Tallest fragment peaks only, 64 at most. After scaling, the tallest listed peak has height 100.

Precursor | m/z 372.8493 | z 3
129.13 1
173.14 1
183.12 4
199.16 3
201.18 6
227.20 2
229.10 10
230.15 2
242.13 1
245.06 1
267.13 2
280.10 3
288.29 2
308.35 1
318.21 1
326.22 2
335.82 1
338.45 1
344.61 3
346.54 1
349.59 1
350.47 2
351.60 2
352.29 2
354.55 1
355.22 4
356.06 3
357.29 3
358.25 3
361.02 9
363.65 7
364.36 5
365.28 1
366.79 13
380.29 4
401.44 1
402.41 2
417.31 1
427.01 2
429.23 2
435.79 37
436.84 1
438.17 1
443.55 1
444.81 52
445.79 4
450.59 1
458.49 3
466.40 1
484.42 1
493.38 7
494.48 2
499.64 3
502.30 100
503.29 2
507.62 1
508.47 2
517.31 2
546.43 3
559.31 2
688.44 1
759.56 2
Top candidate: IDEAEGHAFK (near certain)
Chemical formula: C49H73N13O17; Calculated monoisotopic mass: 1115.5247 Da; Mass error: +1.2 ppm; Share of listed intensity explained: 68%; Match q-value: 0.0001; Protein match: tRNA uridine(34) hydroxylase (trhO, O31457); Protein positions: 77-86; Taxon: Bacillus subtilis; Stretches of unproven order: I1-D2, A8-K10
Marked peaks: 183.12 (y3²⁺), 201.18 (a2), 229.10 (b2), 344.61 (y6²⁺), 358.25 (b3), 366.79 (p-H2O³⁺), 380.29 (y7²⁺), 429.23 (b4), 435.79 (y8-H2O²⁺), 444.81 (y8²⁺), 502.30 (y4), 503.29 (y4+i), 559.31 (y5)

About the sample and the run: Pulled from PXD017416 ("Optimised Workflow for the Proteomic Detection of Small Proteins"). organism=Bacillus subtilis subsp. subtilis str. 168. The sample: strain: 168 trp+; material: cells; extract: trypsin digest; method: LTQ Orbitrap Elite, CID. The protease used was trypsin. The technique used to fragment the peptides was CID. Expect fragment mass errors of up to 0.5 m/z.